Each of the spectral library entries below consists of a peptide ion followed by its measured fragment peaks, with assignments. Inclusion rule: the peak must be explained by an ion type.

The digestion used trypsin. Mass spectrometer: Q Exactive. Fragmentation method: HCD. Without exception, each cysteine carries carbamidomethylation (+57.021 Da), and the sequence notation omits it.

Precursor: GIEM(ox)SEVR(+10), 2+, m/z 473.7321
(102.056,14) = imm(E)
(143.118,100) = a2
(171.113,20) = b2
(185.128,39) = y1
(284.195,25) = y2
(500.271,20) = y4
(583.307,7) = y5-64
(647.305,6) = y5
(776.348,16) = y6
Probability correct: 0.99

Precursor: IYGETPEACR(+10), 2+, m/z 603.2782
(136.076,100) = imm(Y)
(185.128,33) = y1
(249.160,44) = a2
(277.155,14) = b2
(594.277,5) = prec-18(2+)
(642.291,28) = y5
(743.331,8) = y6
(911.384,7) = y8-18
(929.402,48) = y8
(1092.455,14) = y9
Probability correct: 0.99

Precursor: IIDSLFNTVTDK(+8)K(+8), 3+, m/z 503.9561
(120.081,100) = imm(F)
(137.117,59) = y1-18
(155.127,31) = y1
(199.181,78) = a2
(227.176,16) = b2
(291.238,30) = y2
(298.140,28) = internal IDS-18
(316.151,24) = internal IDS
(406.261,7) = y3
(507.311,25) = y4
(606.373,8) = y5
(642.337,17) = y11(2+)
(707.427,9) = y6
(821.462,19) = y7
(968.527,23) = y8
Probability correct: 0.99